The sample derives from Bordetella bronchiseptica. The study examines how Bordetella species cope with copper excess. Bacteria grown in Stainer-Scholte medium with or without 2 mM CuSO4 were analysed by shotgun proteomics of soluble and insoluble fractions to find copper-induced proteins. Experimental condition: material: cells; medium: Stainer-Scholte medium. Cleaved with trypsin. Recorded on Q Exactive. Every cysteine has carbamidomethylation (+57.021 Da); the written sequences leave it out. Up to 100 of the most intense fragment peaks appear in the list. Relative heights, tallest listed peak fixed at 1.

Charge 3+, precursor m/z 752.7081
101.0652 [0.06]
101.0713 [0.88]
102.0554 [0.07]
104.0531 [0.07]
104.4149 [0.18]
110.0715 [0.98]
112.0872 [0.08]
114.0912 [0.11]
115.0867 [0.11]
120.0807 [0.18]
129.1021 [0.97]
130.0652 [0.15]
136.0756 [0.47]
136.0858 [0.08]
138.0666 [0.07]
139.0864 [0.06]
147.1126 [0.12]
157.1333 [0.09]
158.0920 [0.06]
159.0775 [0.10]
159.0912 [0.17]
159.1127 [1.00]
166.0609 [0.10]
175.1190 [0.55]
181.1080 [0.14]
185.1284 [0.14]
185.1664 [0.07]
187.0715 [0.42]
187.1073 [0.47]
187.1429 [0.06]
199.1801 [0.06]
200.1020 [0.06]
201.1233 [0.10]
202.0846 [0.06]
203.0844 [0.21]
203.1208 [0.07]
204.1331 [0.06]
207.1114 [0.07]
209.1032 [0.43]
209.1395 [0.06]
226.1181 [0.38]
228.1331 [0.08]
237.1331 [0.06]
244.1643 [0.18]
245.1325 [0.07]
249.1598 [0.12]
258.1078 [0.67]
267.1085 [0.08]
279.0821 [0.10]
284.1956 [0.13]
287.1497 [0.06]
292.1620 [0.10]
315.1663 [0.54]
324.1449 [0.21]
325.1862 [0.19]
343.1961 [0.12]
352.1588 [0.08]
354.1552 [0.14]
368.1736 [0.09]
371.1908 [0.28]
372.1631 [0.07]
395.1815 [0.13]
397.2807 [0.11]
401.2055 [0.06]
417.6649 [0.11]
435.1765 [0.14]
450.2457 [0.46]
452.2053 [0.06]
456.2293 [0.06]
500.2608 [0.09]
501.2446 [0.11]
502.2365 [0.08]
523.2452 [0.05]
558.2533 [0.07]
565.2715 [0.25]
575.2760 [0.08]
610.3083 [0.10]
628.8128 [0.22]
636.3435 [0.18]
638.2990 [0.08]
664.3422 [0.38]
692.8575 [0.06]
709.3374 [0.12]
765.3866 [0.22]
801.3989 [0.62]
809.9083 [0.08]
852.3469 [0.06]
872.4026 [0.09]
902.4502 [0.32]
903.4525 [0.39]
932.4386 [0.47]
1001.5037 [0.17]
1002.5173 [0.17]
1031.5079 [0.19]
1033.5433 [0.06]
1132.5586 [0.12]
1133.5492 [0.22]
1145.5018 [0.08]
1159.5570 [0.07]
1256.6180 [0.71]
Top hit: SVQWHAYKPQVMHVDFQR (99%)
Modified residues: none | Calculated mass: 2255.1058 Da | Precursor error: -1.5 ppm | Backbone bonds with an ion: 15 of 17 | Taxon: Bordetella bronchiseptica | Measured neutral mass: 2255.102 Da | Residues whose order the peaks leave open: S1-V2, F16-Q17
Peak annotations: 175.12 (y(1)), 450.25 (y(3)), 565.27 (y(4)), 664.34 (y(5)), 801.40 (y(6)), 401.21 (y(6)++), 932.44 (y(7)), 1031.51 (y(8)), 1159.56 (y(9)), 1256.62 (y(10)), 628.81 (y(10)++), 692.86 (y(11)++), 809.91 (y(13)++), 187.11 (b(2)), 315.17 (b(3)), 501.24 (b(4)), 638.30 (b(5)), 709.34 (b(6)), 872.40 (b(7)), 158.09 (y(1)-NH3), 765.39 (y(12)-H2O++), 159.11 (a(2)), 610.31 (a(5)), 181.11 (internal-HA-CO), 209.10 (internal-HA), 209.14 (internal-HV-CO), 226.12 (internal-PQ), 228.13 (internal-VQ), 237.13 (internal-HV), 324.14 (internal-WH), 325.19 (internal-PQV), 352.16 (internal-HVD), 368.17 (internal-VMH), 372.16 (internal-HAY), 395.18 (internal-WHA), 452.21 (internal-QWH), 456.23 (internal-PQVM), 500.26 (internal-HAYK), 101.07 (imm Q), 104.05 (imm M), 110.07 (imm H), 112.09 (imm R-NH3), 120.08 (imm F), 136.08 (imm Y), 159.09 (imm W)
Probable second peptide in the scan: DAAIMVHEGGYALR, 2+, precursor 751.87. Ions: 187.07 (b(2)), 258.11 (b(3)), 371.19 (b(4)), 636.34 (y(6)), 902.45 (y(8)), 1132.56 (y(10))